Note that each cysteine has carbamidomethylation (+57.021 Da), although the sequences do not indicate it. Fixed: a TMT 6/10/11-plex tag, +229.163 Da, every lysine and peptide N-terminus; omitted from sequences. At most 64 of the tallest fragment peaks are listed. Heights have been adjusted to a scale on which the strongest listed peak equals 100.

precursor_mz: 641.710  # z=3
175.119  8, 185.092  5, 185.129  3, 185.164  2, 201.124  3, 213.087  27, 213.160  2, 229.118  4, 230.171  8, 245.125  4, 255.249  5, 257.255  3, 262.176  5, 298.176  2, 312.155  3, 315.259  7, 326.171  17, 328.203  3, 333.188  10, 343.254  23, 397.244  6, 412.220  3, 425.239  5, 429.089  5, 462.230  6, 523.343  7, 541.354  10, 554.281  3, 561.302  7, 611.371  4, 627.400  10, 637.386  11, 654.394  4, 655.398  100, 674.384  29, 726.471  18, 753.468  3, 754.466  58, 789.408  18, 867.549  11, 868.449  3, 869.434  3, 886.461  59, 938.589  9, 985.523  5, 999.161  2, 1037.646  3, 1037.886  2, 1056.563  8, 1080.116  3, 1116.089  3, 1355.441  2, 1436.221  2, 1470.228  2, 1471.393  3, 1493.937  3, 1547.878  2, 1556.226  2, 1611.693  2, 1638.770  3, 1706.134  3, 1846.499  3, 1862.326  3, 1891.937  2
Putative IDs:
1) LPTNVLAVPDLVEASR: 99%
Monoisotopic mass: 1922.1040 Da
Share of listed intensity explained: 86%
Bonds covered: 13 of 15
Species: Cyprinodon variegatus
Neutral mass: 1922.108 Da
Order not shown by the fragments: P2-T3, A14-S15
Peaks accounted for: y1 175.119, PD-CO internal 185.092, LA internal 185.129, VL-CO internal 185.164, DL-CO internal 201.124, PD internal 213.087, VL internal 213.160, DL internal 229.118, tag ion 230.171, y2-NH3 245.125, VPD internal 312.155, a1 315.259, PDL internal 326.171, y3 333.188, b1 343.254, PTNV internal 412.220, VPDL internal 425.239, y4 462.230, b3-H2O 523.343, b3 541.354, PDLVE internal 554.281, y5 561.302, a4 627.400, b4-H2O 637.386, b4 655.398, y6 674.384, a5 726.471, b5 754.466, y7 789.408, b6 867.549, y8-H2O 868.449, y8-NH3 869.434, y8 886.461, b7 938.589, y9 985.523, b8 1037.646, y10 1056.563

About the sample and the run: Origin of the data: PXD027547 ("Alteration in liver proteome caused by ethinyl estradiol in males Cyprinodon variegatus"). Taxon: Cyprinodon variegatus. The sample: run type: fraction series; material: liver; sex: male; TMT mix: 5 ethinyl estradiol 100 ng/L pools and 5 solvent control (DMSO) pools; time: 7 days exposure. Protein cleavage by trypsin. These spectra were measured on LTQ Orbitrap Elite.